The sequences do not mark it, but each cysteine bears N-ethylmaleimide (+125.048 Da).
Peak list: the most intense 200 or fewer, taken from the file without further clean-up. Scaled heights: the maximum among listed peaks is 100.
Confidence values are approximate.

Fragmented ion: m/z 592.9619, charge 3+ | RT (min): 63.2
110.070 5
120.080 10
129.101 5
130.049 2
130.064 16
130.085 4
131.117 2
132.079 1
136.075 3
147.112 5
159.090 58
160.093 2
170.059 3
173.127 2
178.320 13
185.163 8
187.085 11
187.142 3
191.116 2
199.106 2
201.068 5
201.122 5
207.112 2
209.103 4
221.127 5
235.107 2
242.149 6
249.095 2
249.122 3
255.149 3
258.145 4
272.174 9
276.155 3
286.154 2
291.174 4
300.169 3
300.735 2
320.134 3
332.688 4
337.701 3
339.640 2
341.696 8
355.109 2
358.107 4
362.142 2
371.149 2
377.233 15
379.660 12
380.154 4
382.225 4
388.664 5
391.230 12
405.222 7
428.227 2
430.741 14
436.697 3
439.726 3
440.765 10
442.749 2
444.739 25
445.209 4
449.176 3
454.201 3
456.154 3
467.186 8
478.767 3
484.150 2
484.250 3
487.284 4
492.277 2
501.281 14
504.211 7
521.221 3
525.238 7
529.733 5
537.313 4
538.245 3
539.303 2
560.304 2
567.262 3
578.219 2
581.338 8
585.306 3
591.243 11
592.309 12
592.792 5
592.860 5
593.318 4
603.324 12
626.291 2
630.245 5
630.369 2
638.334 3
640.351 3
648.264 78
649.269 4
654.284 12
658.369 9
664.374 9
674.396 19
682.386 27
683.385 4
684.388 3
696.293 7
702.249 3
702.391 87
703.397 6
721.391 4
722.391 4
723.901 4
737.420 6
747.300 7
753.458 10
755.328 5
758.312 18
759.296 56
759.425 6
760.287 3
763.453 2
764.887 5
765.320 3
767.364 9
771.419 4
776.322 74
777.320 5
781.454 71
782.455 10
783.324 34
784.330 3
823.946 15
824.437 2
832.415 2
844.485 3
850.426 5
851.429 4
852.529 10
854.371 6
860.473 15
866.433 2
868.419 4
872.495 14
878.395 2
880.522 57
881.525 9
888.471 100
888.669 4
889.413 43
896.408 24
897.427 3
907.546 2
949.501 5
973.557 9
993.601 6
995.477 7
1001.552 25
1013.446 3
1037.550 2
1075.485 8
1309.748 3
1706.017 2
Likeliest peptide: TFRPTVWLQGSCEK
ID confidence: 99%
Explained intensity: 52% | Backbone bonds with an ion: 11 of 13 | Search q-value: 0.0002 | Protein's organism: Rhodotorula toruloides | Order not shown by the fragments: T1-F2, P4-T5
Assigned peaks: 120.080 = immonium F, 129.101 = y1-H2O, 130.085 = y1-NH3, 147.112 = y1, 159.090 = immonium W, 160.093 = immonium W M+1, 173.127 = internal-TV-CO, 199.106 = internal-PT, 201.122 = internal-TV, 221.127 = a2, 242.149 = internal-LQ, 249.122 = b2, 258.145 = y2-H2O, 272.174 = internal-WL-CO, 276.155 = y2, 286.154 = internal-VW, 300.169 = internal-WL, 358.107 = internal-CE, 379.660 = y6-H2O++, 380.154 = y6-NH3++, 388.664 = y6++, 405.222 = b3, 428.227 = internal-WLQ, 436.697 = y7-NH3++, 444.739 = b7++, 445.209 = y7++, 492.277 = b8-H2O++, 501.281 = b8++, 504.211 = y3, 529.733 = y8-NH3++, 538.245 = y8++, 591.243 = y4, 603.324 = b5, 648.264 = y5, 649.269 = y5 M+1, 674.396 = a6, 702.391 = b6, 703.397 = b6 M+1, 758.312 = y6-H2O, 759.296 = y6-NH3, 764.887 = y12++, 776.322 = y6, 777.320 = y6 M+1, 860.473 = a7, 888.471 = b7, 889.413 = y7, 973.557 = a8, 1001.552 = b8, 1075.485 = y8

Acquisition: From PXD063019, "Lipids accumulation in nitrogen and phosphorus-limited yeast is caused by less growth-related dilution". Species listed for the study: Yarrowia lipolytica and Rhodotorula toruloides. Recorded for this sample: strain: IFO0880; material: cells; method: label-free data-dependent acquisition, Orbitrap Fusion Lumos. The digest was prepared with trypsin. MS2 fragmentation method: HCD.